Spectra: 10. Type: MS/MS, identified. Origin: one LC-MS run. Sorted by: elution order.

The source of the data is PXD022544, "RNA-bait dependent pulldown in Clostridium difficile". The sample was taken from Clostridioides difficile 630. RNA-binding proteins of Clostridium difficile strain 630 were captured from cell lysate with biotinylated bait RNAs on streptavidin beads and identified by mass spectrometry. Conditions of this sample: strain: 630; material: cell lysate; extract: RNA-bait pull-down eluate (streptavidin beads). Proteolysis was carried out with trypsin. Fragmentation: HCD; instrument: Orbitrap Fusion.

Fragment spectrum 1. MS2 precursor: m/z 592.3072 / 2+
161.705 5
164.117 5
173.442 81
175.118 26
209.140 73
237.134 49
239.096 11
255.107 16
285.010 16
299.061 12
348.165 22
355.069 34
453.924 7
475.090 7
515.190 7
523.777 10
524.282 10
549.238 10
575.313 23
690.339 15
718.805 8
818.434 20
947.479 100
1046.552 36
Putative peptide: HVEKDSALER, probability 99%
Cleavages seen: 6 of 9
Observed mass: 1182.600 Da
Annotated peaks: 175.118 y1, 209.140 a2, 237.134 b2, 348.165 b3-18, 523.777 y9^2+, 524.282 y9^2+ M+1, 575.313 y5, 690.339 y6, 818.434 y7, 947.479 y8, 1046.552 y9

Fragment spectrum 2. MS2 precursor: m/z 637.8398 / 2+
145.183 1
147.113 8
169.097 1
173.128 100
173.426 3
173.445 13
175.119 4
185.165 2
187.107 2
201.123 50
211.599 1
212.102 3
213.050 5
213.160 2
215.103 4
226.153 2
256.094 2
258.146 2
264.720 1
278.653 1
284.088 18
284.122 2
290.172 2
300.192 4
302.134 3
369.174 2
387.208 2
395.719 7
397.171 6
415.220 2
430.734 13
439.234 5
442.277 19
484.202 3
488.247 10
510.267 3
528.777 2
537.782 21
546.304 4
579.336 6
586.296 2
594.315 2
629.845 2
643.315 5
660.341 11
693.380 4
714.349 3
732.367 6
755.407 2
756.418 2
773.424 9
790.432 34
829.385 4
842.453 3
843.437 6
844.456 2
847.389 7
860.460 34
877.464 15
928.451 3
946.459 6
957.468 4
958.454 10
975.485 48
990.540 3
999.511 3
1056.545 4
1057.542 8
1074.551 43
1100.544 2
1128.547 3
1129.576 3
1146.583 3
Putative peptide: SIVDSINRNEK, probability 99%
Cleavages seen: 9 of 10
Observed mass: 1273.665 Da
Annotated peaks: 147.113 y1, 173.128 a2, 185.165 internal IV-28, 187.107 internal VD-28, 201.123 b2, 213.160 internal IV, 215.103 internal VD, 258.146 y2-18, 284.122 internal VDS-18, 300.192 b3, 302.134 internal VDS, 415.220 b4, 430.734 y7^2+, 488.247 y8^2+, 528.777 y9-18^2+, 537.782 y9^2+, 546.304 y4, 594.315 y10^2+, 643.315 y5-17, 660.341 y5, 755.407 y6-18, 773.424 y6, 842.453 y7-18, 843.437 y7-17, 860.460 y7, 957.468 y8-18, 958.454 y8-17, 975.485 y8, 999.511 b9, 1056.545 y9-18, 1057.542 y9-17, 1074.551 y9, 1128.547 b10

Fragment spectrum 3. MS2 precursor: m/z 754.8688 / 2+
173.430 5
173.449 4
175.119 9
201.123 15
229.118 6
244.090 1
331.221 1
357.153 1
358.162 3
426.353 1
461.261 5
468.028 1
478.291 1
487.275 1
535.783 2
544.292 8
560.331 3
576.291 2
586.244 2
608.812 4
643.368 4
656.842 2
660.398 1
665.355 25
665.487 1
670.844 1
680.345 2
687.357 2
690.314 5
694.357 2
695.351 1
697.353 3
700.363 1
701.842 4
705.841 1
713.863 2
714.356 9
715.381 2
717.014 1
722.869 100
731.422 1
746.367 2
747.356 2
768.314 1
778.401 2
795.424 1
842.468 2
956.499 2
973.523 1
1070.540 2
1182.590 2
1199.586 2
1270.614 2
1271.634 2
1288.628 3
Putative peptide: DIENNQAM[Oxidation]VFRR, probability 99%
Cleavages seen: 8 of 11
Observed mass: 1507.723 Da
Annotated peaks: 175.119 y1, 201.123 a2, 229.118 b2, 331.221 y2, 357.153 internal NNQ, 358.162 b3, 461.261 y3-17, 478.291 y3, 544.292 y9-64^2+, 560.331 y4-17, 576.291 y9^2+, 586.244 b5, 660.398 y5-64, 665.355 y11-64^2+, 697.353 y11^2+, 722.869 prec-64^2+, 746.367 prec-17^2+, 768.314 b7-17, 778.401 y6-17, 795.424 y6, 1270.614 b11-64

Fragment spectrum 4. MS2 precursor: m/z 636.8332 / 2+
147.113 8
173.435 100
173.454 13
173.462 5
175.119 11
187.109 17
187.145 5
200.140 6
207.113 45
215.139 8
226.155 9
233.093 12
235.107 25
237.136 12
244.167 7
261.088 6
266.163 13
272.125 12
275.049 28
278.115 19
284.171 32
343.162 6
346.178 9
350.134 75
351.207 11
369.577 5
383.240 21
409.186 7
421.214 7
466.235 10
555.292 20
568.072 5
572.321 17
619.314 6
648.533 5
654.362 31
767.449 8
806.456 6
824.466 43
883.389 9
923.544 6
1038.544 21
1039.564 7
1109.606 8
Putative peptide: YADVGIVGDVHK, probability 99%
Cleavages seen: 10 of 11
Observed mass: 1271.652 Da
Annotated peaks: 147.113 y1, 207.113 a2, 235.107 b2, 237.136 internal VH, 266.163 y2-18, 272.125 internal DVG, 284.171 y2, 343.162 internal ADVG, 350.134 b3, 383.240 y3, 409.186 internal GDVH, 555.292 y5, 619.314 b6, 654.362 y6, 767.449 y7, 806.456 y8-18, 824.466 y8, 923.544 y9, 1038.544 y10, 1109.606 y11

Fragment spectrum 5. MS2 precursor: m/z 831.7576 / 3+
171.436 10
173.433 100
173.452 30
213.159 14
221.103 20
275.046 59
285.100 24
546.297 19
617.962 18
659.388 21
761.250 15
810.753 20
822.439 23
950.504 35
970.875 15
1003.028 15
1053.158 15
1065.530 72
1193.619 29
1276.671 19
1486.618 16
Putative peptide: HM[Oxidation]INKDTLAIM[Oxidation]KDGAYIVNTGR, probability 90%
Cleavages seen: 7 of 21
Observed mass: 2492.251 Da
Annotated peaks: 221.103 b2-64, 285.100 b2, 546.297 y5, 659.388 y6, 822.439 y7, 950.504 y9, 1065.530 y10, 1193.619 y11

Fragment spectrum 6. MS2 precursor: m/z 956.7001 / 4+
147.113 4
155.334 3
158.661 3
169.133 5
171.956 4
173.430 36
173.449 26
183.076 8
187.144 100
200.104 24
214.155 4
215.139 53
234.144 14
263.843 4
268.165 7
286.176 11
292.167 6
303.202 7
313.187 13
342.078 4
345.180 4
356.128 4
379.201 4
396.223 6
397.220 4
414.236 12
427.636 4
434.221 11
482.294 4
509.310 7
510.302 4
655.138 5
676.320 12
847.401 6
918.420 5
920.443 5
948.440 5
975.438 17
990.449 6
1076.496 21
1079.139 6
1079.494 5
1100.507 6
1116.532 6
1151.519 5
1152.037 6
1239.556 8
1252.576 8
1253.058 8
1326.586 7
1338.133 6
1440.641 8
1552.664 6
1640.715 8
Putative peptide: TLAQLTIDM[Oxidation]M[Oxidation]GISDKNQYKAENSYTGNQNQAESK, probability 90%
Cleavages seen: 16 of 33
Observed mass: 3822.771 Da
Annotated peaks: 147.113 y1, 187.144 a2, 200.104 internal AQ, 215.139 b2, 234.144 y2, 268.165 b3-18, 286.176 b3, 292.167 internal YK, 313.187 internal LAQ, 345.180 y3-18, 396.223 b4-18, 414.236 b4, 434.221 y4, 509.310 b5-18, 510.302 b5-17, 676.320 y6, 918.420 y8, 975.438 y9, 1076.496 y10, 1151.519 y20^2+, 1239.556 y11, 1252.576 y22^2+, 1326.586 y12, 1440.641 y13, 1552.664 y14-17, 1640.715 y15

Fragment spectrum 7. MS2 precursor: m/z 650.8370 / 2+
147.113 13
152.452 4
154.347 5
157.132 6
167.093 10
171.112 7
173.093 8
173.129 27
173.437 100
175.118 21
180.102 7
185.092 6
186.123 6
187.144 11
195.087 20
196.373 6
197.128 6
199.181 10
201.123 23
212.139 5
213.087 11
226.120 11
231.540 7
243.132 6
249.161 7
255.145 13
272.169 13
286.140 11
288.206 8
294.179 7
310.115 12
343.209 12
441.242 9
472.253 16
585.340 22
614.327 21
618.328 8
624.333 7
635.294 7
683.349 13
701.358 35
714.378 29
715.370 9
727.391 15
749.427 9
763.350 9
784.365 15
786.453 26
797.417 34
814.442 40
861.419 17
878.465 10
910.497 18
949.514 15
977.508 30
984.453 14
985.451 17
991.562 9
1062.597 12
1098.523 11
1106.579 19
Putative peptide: GHDLENVFTLR, probability 90%
Cleavages seen: 6 of 10
Observed mass: 1299.659 Da
Annotated peaks: 167.093 a2, 175.118 y1, 195.087 b2, 288.206 y2, 310.115 b3, 749.427 y6, 878.465 y7, 991.562 y8, 1106.579 y9

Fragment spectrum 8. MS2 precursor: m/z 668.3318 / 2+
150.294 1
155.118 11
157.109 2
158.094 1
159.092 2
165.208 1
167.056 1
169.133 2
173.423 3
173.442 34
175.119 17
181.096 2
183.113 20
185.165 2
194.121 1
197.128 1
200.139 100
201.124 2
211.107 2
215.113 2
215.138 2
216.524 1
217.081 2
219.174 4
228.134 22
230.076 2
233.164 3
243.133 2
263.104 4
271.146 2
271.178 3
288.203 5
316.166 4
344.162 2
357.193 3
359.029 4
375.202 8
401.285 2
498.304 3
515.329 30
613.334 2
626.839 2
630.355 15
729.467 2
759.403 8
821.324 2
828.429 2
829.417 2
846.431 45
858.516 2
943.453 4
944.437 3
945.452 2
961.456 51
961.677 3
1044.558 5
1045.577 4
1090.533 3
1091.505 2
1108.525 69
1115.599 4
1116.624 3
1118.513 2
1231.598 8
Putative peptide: NLFDSEDNIIR, probability 99%
Cleavages seen: 9 of 10
Observed mass: 1334.649 Da
Annotated peaks: 157.109 y1-18, 158.094 y1-17, 175.119 y1, 200.139 a2, 211.107 b2-17, 217.081 internal SE, 228.134 b2, 230.076 internal DN, 263.104 internal FD, 271.178 y2-17, 288.203 y2, 357.193 b3-18, 375.202 b3, 401.285 y3, 498.304 y4-17, 515.329 y4, 613.334 y5-17, 630.355 y5, 759.403 y6, 821.324 b7, 846.431 y7, 943.453 y8-18, 944.437 y8-17, 961.456 y8, 1091.505 y9-17, 1108.525 y9

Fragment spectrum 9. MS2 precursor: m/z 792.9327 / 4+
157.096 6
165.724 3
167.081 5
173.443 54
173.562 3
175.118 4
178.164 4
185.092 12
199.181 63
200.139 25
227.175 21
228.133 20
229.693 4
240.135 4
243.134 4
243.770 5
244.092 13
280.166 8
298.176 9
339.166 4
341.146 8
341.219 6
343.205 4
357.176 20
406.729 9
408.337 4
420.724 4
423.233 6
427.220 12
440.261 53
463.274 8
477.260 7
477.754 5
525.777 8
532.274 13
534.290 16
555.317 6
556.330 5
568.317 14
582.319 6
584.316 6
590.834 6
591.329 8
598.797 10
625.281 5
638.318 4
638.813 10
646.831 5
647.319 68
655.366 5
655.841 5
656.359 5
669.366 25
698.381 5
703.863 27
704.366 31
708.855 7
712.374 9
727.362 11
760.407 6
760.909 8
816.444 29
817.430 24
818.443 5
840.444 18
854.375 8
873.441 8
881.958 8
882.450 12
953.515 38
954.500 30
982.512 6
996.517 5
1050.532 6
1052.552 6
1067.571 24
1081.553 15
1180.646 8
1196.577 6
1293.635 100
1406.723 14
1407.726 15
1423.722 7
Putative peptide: ILPSIEKGDILNIENILPDQHFTQPPAR, probability 98%
Cleavages seen: 16 of 27
Observed mass: 3167.702 Da
Annotated peaks: 157.096 internal PS-28, 167.081 internal PS-18, 175.118 y1, 185.092 internal PS, 199.181 a2, 200.139 internal LN-28, 227.175 b2, 228.133 internal LN, 243.134 internal IE, 244.092 internal EN, 280.166 internal LPS-18, 298.176 internal LPS, 339.166 internal NIE-18, 341.146 internal PDQ, 341.219 internal ILN, 343.205 y3, 357.176 internal NIE, 423.233 y4-17, 427.220 internal PSIE, 440.261 y4, 477.260 b9^2+, 532.274 y9-18^2+, 555.317 internal PSIEK, 568.317 y5, 598.797 y10^2+, 638.318 y11-18^2+, 638.813 y11-17^2+, 647.319 y11^2+, 669.366 y6, 703.863 y12^2+, 704.366 y12^2+ M+1, 760.407 y13^2+, 760.909 y13^2+ M+1, 816.444 y7, 817.430 y14^2+, 873.441 y15-17^2+, 881.958 y15^2+, 882.450 y23^3+, 953.515 b9, 1081.553 y9, 1196.577 y10, 1293.635 y11, 1406.723 y12, 1407.726 y12 M+1

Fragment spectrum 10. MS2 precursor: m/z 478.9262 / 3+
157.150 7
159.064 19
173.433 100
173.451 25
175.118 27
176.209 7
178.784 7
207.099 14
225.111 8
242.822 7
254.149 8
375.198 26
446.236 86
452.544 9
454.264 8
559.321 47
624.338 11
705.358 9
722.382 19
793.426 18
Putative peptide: ASLEGLAAYLAAER, probability 90%
Cleavages seen: 6 of 13
Observed mass: 1433.757 Da
Annotated peaks: 175.118 y1, 254.149 b3-18, 375.198 y3, 446.236 y4, 559.321 y5, 624.338 b7-18, 705.358 y6-17, 722.382 y6, 793.426 y7